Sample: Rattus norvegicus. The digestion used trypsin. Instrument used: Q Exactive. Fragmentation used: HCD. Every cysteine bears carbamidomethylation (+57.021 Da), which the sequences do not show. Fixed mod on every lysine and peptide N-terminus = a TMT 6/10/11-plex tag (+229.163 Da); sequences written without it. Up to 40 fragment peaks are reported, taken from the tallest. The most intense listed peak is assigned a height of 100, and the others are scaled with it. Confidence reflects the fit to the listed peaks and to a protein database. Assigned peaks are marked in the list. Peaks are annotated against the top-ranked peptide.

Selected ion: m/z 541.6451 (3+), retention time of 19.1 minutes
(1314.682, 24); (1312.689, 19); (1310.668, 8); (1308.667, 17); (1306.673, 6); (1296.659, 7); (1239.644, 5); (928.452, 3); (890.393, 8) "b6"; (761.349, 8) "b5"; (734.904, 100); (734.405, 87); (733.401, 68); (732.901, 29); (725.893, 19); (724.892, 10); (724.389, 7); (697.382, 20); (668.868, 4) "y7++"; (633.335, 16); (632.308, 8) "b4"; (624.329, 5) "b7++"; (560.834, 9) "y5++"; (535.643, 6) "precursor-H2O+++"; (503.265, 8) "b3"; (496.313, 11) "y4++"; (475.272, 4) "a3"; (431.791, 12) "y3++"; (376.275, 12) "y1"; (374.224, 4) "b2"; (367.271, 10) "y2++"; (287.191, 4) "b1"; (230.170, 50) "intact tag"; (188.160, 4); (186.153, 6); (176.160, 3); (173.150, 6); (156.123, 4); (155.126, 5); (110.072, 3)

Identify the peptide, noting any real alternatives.
GSEEEEKK - confident, 99%

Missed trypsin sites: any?
Cleavage was missed after K7, for a total of 1.